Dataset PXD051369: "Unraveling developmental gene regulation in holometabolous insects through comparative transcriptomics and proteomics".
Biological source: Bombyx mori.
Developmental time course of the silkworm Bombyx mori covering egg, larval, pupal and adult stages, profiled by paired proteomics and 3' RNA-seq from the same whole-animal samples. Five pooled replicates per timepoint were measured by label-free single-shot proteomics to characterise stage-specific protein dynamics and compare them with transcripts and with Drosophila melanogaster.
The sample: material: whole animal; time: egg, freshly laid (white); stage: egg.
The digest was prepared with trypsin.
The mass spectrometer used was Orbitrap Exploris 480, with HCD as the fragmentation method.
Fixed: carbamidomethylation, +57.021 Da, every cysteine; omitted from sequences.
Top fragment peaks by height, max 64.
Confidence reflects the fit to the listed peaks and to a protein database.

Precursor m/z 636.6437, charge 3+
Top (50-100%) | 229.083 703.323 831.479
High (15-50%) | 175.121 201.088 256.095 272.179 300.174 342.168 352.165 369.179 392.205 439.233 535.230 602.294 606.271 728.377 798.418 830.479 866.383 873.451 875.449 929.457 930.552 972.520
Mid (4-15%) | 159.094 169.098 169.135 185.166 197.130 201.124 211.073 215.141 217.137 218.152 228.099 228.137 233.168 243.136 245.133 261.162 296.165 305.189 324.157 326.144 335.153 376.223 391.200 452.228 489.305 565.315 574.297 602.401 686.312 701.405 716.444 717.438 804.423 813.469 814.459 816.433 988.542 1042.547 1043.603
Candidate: TSHLYPVMLYPAAECR, secure
PTMs: only the fixed ones
Precursor error: +1.2 ppm
Cleavages seen: 11 of 15
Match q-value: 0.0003
Order not fixed by the main ion series: T1-H3, P6-V7, A13-E14
Peak labels: y6 = 703.323, b5 = 602.294, y6++ = 352.165, b8 = 929.457, y5 = 606.271, y1 = 175.121, b4 = 439.233, b7 = 798.418, PAAE internal = 369.179, y4 = 535.230, y7 = 866.383, y2 = 335.153, b9 = 1042.547, b3 = 326.144